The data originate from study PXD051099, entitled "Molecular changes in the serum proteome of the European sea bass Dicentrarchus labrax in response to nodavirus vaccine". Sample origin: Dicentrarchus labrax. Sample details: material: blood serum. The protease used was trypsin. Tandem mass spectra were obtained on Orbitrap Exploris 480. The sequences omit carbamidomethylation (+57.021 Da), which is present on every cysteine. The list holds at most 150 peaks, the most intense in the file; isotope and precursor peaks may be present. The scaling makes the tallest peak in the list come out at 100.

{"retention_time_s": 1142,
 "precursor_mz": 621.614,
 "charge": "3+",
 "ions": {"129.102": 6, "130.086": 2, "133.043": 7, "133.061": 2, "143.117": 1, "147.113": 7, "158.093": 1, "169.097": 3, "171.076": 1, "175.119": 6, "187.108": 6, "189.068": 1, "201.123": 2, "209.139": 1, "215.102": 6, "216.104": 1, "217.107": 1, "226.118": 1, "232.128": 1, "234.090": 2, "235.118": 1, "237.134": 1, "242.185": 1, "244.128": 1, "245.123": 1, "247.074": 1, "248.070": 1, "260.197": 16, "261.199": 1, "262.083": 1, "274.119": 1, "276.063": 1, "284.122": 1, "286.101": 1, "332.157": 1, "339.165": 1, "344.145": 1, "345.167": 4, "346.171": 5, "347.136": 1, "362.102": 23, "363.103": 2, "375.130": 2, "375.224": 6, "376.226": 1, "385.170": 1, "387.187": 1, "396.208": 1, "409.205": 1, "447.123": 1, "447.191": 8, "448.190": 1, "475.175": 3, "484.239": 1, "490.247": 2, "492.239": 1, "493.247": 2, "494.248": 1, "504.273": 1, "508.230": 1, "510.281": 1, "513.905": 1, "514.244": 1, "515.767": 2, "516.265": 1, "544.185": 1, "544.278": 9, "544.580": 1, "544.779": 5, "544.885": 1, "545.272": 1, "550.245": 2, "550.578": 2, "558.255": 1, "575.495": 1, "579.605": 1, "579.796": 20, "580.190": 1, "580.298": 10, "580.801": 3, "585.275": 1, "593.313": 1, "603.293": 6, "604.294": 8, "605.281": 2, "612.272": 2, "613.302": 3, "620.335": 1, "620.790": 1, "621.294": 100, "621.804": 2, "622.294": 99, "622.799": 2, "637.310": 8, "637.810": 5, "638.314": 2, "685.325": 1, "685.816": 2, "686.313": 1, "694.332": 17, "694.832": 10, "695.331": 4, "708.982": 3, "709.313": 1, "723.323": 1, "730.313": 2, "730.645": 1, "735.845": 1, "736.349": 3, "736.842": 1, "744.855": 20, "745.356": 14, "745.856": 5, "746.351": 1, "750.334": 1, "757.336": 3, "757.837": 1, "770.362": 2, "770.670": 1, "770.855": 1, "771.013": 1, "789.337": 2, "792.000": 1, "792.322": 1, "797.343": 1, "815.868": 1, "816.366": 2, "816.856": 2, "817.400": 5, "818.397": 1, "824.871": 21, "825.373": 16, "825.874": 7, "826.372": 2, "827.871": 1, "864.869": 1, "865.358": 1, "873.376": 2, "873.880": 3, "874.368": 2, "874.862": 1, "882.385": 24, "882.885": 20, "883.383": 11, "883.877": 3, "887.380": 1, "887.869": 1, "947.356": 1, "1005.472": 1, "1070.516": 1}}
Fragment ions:
m/z 175.12: y1
m/z 504.27: y4
m/z 817.40: y7
m/z 409.21: y7++
m/z 515.77: y9++
m/z 544.28: y10++
m/z 579.80: y11++
m/z 637.31: y12++
m/z 694.33: y13++
m/z 744.86: y14++
m/z 824.87: y15++
m/z 550.25: y15+++
m/z 882.39: y16++
m/z 215.10: b2
m/z 375.13: b3
m/z 158.09: y1-NH3
m/z 244.13: y4-NH3++
m/z 1070.52: y10-NH3
m/z 685.33: y13-H2O++
m/z 685.82: y13-NH3++
m/z 735.85: y14-H2O++
m/z 736.35: y14-NH3++
m/z 815.87: y15-H2O++
m/z 873.38: y16-H2O++
m/z 187.11: a2
m/z 347.14: a3
m/z 201.12: internal TV
m/z 234.09: internal CT-CO
m/z 248.07: internal DC-CO
m/z 262.08: internal CT
m/z 276.06: internal DC
m/z 133.04: immonium C(cam)
m/z 216.10: b2 M+1
m/z 516.27: y9++ M+1
m/z 544.78: y10++ M+1
m/z 550.58: y15+++ M+1
m/z 580.30: y11++ M+1
m/z 580.80: y11++ M+2
m/z 637.81: y12++ M+1
m/z 638.31: y12++ M+2
m/z 686.31: y13-NH3++ M+1
m/z 694.83: y13++ M+1
m/z 695.33: y13++ M+2
m/z 745.36: y14++ M+1
m/z 745.86: y14++ M+2
m/z 818.40: y7 M+1
m/z 825.37: y15++ M+1
m/z 825.87: y15++ M+2
m/z 826.37: y15++ M+3
m/z 873.88: y16-H2O++ M+1
m/z 882.89: y16++ M+1
m/z 883.38: y16++ M+2
m/z 883.88: y16++ M+3
Call: VDCTNDAGGRPSQ(deam)TVER
Confidence: fairly confident
Molecular formula: C72H119N25O31S
Calculated mass: 1861.8225 Da
Backbone bonds with an ion: 11 of 16
Source protein: Complement component C7 (c7a, A0A8C4GTQ5)
Species: Dicentrarchus labrax
Neutral mass: 1861.820 Da
Residues the ladder does not order: G9-R10, P11-Q13, T14-E16